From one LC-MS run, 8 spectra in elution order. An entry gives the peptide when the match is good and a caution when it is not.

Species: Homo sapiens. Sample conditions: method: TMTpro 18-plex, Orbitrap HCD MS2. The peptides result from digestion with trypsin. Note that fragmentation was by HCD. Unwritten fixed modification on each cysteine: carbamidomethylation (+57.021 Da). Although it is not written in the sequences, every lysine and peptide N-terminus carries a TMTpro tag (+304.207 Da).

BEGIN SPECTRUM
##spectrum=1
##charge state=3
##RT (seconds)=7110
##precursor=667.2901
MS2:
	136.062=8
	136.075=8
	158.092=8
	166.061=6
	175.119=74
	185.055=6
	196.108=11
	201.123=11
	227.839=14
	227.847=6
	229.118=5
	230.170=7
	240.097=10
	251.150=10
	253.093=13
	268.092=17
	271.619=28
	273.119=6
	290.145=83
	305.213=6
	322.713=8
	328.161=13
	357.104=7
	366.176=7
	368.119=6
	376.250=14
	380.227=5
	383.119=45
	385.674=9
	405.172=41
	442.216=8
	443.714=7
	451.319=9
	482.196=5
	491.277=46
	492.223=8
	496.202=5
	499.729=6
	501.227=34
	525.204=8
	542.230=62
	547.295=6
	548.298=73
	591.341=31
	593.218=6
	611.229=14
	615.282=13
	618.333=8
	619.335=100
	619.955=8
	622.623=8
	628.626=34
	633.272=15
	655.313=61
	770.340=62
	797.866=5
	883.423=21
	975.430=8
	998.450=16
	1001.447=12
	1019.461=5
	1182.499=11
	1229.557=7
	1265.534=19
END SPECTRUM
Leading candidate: ADGATS[+79.9663]DDLDLHDDR
Probability correct: 80%
Alternative assignments: ADGAT[+79.9663]SDDLDLHDDR, 15%
From protein: Tight junction protein 1 (TJP1, Q07157)
Location: 805-819
Organism: Homo sapiens
Peak labels (top candidate): 175.12 [y1]; 290.15 [y2]; 405.17 [y3]; 542.23 [y4]; 271.62 [y4^2]; 655.31 [y5]; 328.16 [y5^2]; 770.34 [y6]; 385.67 [y6^2]; 883.42 [y7]; 442.22 [y7^2]; 998.45 [y8]; 499.73 [y8^2]; 376.25 [b1]; 491.28 [b2]; 548.30 [b3]; 619.34 [b4]; 158.09 [y1-NH3]; 273.12 [y2-NH3]; 525.20 [y4-NH3]; 1182.50 [y10-H3PO4]; 1019.46 [b8-H3PO4]; 591.34 [a4]; 201.12 [internal DL-CO]; 229.12 [internal DL]; 251.15 [internal LH]; 253.09 [internal HD]; 366.18 [internal DLH]; 368.12 [internal HDD]; 305.21 [whole tag]

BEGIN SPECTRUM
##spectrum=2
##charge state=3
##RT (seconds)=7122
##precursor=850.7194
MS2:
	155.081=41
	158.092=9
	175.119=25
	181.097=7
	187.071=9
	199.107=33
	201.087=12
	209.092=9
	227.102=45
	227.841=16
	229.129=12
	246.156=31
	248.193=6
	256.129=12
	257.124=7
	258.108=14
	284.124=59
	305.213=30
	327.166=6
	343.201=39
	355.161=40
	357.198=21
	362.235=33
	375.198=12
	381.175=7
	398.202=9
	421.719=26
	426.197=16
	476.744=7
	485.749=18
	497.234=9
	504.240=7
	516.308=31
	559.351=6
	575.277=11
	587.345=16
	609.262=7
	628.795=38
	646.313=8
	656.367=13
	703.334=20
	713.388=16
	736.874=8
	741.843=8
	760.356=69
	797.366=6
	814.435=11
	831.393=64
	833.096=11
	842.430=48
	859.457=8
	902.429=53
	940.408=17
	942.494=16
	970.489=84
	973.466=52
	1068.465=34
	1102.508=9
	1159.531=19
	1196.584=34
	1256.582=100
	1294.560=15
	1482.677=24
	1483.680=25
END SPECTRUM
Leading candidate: GPGAS[+79.9663]GEQPEPGEAAAGGAAEEAR
Probability correct: 99%
Alternative assignments: n/a
Bond coverage: 19 of 23
From protein: Golgi resident protein GCP60 (ACBD3, Q9H3P7)
Location: 50-73
Organism: Homo sapiens
Peak labels: 175.12 [y1]; 246.16 [y2]; 375.20 [y3]; 504.24 [y4]; 575.28 [y5]; 646.31 [y6]; 703.33 [y7]; 760.36 [y8]; 831.39 [y9]; 902.43 [y10]; 973.47 [y11]; 1102.51 [y12]; 1159.53 [y13]; 1256.58 [y14]; 628.80 [y14^2]; 1482.68 [y16]; 741.84 [y16^2]; 362.24 [b1]; 516.31 [b3]; 587.35 [b4]; 940.41 [b7]; 1068.47 [b8]; 1294.56 [b10]; 158.09 [y1-NH3]; 229.13 [y2-NH3]; 656.37 [b5-H3PO4]; 713.39 [b6-H3PO4]; 842.43 [b7-H3PO4]; 970.49 [b8-H3PO4]; 1196.58 [b10-H3PO4]; 559.35 [a4]; 155.08 [internal PG]; 187.07 [internal GE]; 199.11 [internal PE-CO]; 201.09 [internal EA]; 209.09 [internal PE-H2O]; 227.10 [internal PE]; 257.12 [internal AAGG]; 258.11 [internal EQ]; 284.12 [internal EPG]; 355.16 [internal EQP]; 381.18 [internal PEPG]; 426.20 [internal PGEAA]; 497.23 [internal PGEAAA]; 305.21 [whole tag]; 1483.68 [y16 13C]

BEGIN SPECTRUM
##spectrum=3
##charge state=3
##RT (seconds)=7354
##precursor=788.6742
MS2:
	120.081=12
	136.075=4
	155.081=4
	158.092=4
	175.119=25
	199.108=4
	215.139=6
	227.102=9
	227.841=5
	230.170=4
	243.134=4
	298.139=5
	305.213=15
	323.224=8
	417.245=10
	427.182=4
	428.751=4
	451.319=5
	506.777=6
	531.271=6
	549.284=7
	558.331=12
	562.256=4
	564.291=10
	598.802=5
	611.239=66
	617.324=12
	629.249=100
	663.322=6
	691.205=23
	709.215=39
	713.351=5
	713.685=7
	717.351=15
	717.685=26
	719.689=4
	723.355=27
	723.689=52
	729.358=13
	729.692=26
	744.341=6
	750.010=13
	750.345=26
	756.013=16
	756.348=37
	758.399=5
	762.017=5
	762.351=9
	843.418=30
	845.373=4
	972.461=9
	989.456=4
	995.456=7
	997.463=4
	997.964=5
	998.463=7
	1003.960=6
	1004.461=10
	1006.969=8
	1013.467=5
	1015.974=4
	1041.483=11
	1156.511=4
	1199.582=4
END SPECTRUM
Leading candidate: GRGPPSSS[+79.9663]DS[+79.9663]EPEAELER
Probability correct: 50%
Alternative assignments: GRGPPSS[+79.9663]SDS[+79.9663]EPEAELER, 30%; GRGPPS[+79.9663]SSDS[+79.9663]EPEAELER, 5%
From protein: Hepatoma-derived growth factor-related protein 2 (HDGFL2, Q7Z4V5)
Location: 390-407
Organism: Homo sapiens
Peak labels (top candidate): 175.12 [y1]; 417.25 [y3]; 617.32 [y5]; 843.42 [y7]; 972.46 [y8]; 428.75 [b6^2]; 158.09 [y1-NH3]; 1041.48 [y9-H3PO4]; 1156.51 [y10-H3PO4]; 558.33 [b3-NH3]; 506.78 [b8-H3PO4^2]; 564.29 [b9-H3PO4^2]; 756.01 [p-H3PO4^3]; 305.21 [whole tag]; 756.35 [p-H3PO4^3 13C]

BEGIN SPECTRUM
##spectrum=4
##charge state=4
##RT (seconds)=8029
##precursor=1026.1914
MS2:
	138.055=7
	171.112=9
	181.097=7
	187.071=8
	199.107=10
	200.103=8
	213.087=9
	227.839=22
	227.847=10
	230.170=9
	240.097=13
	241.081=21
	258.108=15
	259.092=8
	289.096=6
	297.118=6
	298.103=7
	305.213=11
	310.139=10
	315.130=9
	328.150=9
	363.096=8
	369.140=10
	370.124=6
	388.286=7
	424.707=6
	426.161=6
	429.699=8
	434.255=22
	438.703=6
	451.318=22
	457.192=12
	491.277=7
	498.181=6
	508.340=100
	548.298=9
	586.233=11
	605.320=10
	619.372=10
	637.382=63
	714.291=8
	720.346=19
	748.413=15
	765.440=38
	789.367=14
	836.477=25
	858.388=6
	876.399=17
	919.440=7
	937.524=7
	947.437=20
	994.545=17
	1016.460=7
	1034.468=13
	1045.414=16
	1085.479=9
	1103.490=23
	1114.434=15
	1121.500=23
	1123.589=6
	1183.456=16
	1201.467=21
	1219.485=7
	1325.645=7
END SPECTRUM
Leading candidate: EGGGDS[+79.9663]SASSPTEEEQEQGEIGACSDEGTAQEGK
Probability correct: 80%
Alternative assignments: EGGGDSS[+79.9663]ASSPTEEEQEQGEIGACSDEGTAQEGK, 20%
From protein: MARCKS-related protein (MARCKSL1, P49006)
Location: 111-144
Organism: Homo sapiens
Peak labels (top candidate): 451.32 [y1]; 508.34 [y2]; 637.38 [y3]; 765.44 [y4]; 836.48 [y5]; 937.52 [y6]; 994.55 [y7]; 1123.59 [y8]; 1325.65 [y10]; 434.26 [b1]; 491.28 [b2]; 548.30 [b3]; 605.32 [b4]; 720.35 [b5]; 1045.41 [b8]; 1219.49 [b10]; 619.37 [y3-H2O]; 748.41 [y4-NH3]; 789.37 [b6-H3PO4]; 876.40 [b7-H3PO4]; 947.44 [b8-H3PO4]; 1034.47 [b9-H3PO4]; 1114.43 [b9-H2O]; 1121.50 [b10-H3PO4]; 1201.47 [b10-H2O]; 171.11 [internal IG]; 181.10 [internal PT-H2O]; 187.07 [internal GE]; 199.11 [internal PT]; 200.10 [internal AQ]; 240.10 [internal EQ-H2O]; 241.08 [internal EE-H2O]; 258.11 [internal EQ]; 259.09 [internal EE]; 289.10 [internal GAC]; 297.12 [internal EQG-H2O]; 310.14 [internal PTE-H2O]; 315.13 [internal EQG]; 328.15 [internal PTE]; 363.10 [internal CSD]; 457.19 [internal PTEE]; 586.23 [internal PTEEE]; 714.29 [internal PTEEEQ]; 305.21 [whole tag]

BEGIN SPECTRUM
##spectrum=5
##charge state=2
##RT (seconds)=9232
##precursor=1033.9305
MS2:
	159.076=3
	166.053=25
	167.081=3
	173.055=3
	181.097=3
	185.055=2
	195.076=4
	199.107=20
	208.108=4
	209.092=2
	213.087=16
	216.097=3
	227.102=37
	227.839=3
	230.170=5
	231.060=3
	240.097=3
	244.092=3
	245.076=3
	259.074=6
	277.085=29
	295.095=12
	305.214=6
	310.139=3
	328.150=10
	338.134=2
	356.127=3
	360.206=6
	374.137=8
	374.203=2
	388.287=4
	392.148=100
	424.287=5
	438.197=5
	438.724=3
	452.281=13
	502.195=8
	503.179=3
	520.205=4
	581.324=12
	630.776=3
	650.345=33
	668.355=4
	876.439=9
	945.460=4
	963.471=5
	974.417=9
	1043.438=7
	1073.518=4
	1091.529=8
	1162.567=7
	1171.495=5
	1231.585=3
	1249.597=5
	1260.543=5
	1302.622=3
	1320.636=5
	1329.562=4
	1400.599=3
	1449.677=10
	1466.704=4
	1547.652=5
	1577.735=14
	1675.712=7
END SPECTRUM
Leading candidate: FES[+79.9663]PESQASAEQPEM[+15.9949]
Probability correct: 99%
Alternative assignments: n/a
Bond coverage: 8 of 14
From protein: Vacuolar protein sorting-associated protein 26A (VPS26A, O75436)
Location: 313-327
Organism: Homo sapiens
Peak labels: 166.05 [y1]; 295.10 [y2]; 392.15 [y3]; 520.21 [y4]; 452.28 [b1]; 581.32 [b2]; 974.42 [b5]; 1260.54 [b8]; 1547.65 [b11]; 1675.71 [b12]; 277.09 [y2-H2O]; 328.15 [y3-CH4SO]; 374.14 [y3-H2O]; 502.20 [y4-H2O]; 503.18 [y4-NH3]; 650.35 [b3-H3PO4]; 876.44 [b5-H3PO4]; 963.47 [b6-H3PO4]; 1043.44 [b6-H2O]; 1091.53 [b7-H3PO4]; 1171.50 [b7-H2O]; 1162.57 [b8-H3PO4]; 1249.60 [b9-H3PO4]; 1329.56 [b9-H2O]; 1320.64 [b10-H3PO4]; 1400.60 [b10-H2O]; 1449.68 [b11-H3PO4]; 1577.74 [b12-H3PO4]; 424.29 [a1]; 159.08 [internal AS]; 199.11 [internal PE-CO]; 209.09 [internal PE-H2O]; 216.10 [internal SQ]; 227.10 [internal PE]; 305.21 [whole tag]

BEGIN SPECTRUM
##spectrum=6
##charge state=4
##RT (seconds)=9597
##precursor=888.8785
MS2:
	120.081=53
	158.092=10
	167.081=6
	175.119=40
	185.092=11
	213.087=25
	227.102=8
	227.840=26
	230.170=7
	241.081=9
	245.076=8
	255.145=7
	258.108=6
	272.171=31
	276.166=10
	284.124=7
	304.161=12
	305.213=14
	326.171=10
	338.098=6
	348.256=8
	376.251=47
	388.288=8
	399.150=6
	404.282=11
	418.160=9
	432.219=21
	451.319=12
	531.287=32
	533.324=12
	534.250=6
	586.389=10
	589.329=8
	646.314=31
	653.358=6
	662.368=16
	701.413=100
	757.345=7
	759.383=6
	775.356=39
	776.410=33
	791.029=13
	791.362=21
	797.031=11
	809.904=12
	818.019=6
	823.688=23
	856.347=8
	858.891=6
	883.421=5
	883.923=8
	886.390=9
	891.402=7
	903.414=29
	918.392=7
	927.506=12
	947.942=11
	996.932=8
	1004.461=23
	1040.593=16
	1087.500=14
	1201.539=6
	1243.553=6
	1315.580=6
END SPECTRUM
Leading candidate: APLDPELHQES[+79.9663]DM[+15.9949]EFNNT[+79.9663]TQEDVQER
Probability correct: 95%
Alternative assignments: n/a
Bond coverage: 17 of 25
From protein: Golgin subfamily B member 1 (GOLGB1, Q14789)
Location: 28-53
Organism: Homo sapiens
Peak labels: 175.12 [y1]; 304.16 [y2]; 432.22 [y3]; 531.29 [y4]; 646.31 [y5]; 775.36 [y6]; 903.41 [y7]; 1004.46 [y8]; 376.25 [b1]; 586.39 [b3]; 701.41 [b4]; 927.51 [b6]; 1040.59 [b7]; 589.33 [b8^2]; 653.36 [b9^2]; 858.89 [b12^2]; 996.93 [b14^2]; 158.09 [y1-NH3]; 757.35 [y6-H2O]; 886.39 [y7-NH3]; 1087.50 [y9-H3PO4]; 1201.54 [y10-H3PO4]; 1315.58 [y11-H3PO4]; 809.90 [b12-H3PO4^2]; 883.42 [b13-H3PO4^2]; 947.94 [b14-H3PO4^2]; 348.26 [a1]; 185.09 [internal DP-CO]; 213.09 [internal DP]; 227.10 [internal PE]; 245.08 [internal ED]; 258.11 [internal QE]; 326.17 [internal PLD]; 120.08 [imm. F]; 305.21 [whole tag]; 883.92 [b13-H3PO4^2 13C]

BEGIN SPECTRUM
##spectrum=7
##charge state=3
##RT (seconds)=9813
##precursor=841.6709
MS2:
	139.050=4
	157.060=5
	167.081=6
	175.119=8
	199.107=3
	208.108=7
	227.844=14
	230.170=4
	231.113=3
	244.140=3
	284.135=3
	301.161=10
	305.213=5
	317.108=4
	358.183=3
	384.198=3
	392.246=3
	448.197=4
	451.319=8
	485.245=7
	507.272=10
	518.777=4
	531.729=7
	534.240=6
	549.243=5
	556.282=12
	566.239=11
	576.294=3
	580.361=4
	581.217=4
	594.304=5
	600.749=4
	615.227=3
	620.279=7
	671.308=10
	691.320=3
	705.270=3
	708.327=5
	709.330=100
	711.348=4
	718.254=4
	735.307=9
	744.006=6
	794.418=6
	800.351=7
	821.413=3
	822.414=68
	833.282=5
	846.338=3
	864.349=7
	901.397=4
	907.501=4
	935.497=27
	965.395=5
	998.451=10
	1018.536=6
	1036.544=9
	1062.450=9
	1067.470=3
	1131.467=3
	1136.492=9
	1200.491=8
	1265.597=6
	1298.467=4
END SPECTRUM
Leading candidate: SDSDLLTCS[+79.9663]PTEDATM[+15.9949]GS[+79.9663]R
Probability correct: 99%
Alternative assignments: n/a
Bond coverage: 10 of 18
From protein: Ankyrin repeat and SAM domain-containing protein 1A (ANKS1A, Q92625)
Location: 626-644
Organism: Homo sapiens
Peak labels: 175.12 [y1]; 718.25 [y6]; 833.28 [y7]; 392.25 [b1]; 507.27 [b2]; 594.30 [b3]; 709.33 [b4]; 822.41 [b5]; 935.50 [b6]; 1036.54 [b7]; 244.14 [y2-H3PO4]; 301.16 [y3-H3PO4]; 448.20 [y4-H3PO4]; 549.24 [y5-H3PO4]; 620.28 [y6-H3PO4]; 735.31 [y7-H3PO4]; 864.35 [y8-H3PO4]; 965.40 [y9-H3PO4]; 1062.45 [y10-H3PO4]; 531.73 [y10-H3PO4^2]; 615.23 [y11-H3PO4^2]; 576.29 [b3-H2O]; 691.32 [b4-H2O]; 1018.54 [b7-H2O]; 1265.60 [b9-H3PO4]; 794.42 [a5]; 907.50 [a6]; 199.11 [internal PT]; 305.21 [whole tag]

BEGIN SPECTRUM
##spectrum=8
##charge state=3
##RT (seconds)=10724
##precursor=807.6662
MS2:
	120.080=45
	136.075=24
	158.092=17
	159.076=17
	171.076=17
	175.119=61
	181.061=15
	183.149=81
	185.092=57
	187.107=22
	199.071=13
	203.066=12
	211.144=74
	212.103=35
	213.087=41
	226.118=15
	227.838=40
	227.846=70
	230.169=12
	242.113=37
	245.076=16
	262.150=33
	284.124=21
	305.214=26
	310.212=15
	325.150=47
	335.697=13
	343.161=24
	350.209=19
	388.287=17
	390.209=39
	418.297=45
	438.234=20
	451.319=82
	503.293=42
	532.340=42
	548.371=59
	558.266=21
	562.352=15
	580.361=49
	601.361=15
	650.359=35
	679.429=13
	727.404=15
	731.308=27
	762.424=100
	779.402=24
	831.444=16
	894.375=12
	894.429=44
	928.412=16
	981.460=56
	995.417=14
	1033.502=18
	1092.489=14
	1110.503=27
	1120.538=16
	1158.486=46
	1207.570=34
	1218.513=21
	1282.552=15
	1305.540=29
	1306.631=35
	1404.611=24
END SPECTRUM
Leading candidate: INS[+79.9663]S[+79.9663]GESGDESDEFLQSR
Probability correct: 45%
Alternative assignments: INS[+79.9663]SGES[+79.9663]GDESDEFLQSR, 35%; INSS[+79.9663]GES[+79.9663]GDESDEFLQSR, 20%
From protein: Eukaryotic translation initiation factor 5B (EIF5B, O60841)
Location: 180-197
Organism: Homo sapiens
Peak labels (top candidate): 175.12 [y1]; 262.15 [y2]; 390.21 [y3]; 503.29 [y4]; 650.36 [y5]; 779.40 [y6]; 894.43 [y7]; 981.46 [y8]; 1110.50 [y9]; 1282.55 [y11]; 418.30 [b1]; 532.34 [b2]; 158.09 [y1-NH3]; 1092.49 [y9-H2O]; 601.36 [b3-H3PO4]; 120.08 [imm. F]; 305.21 [whole tag]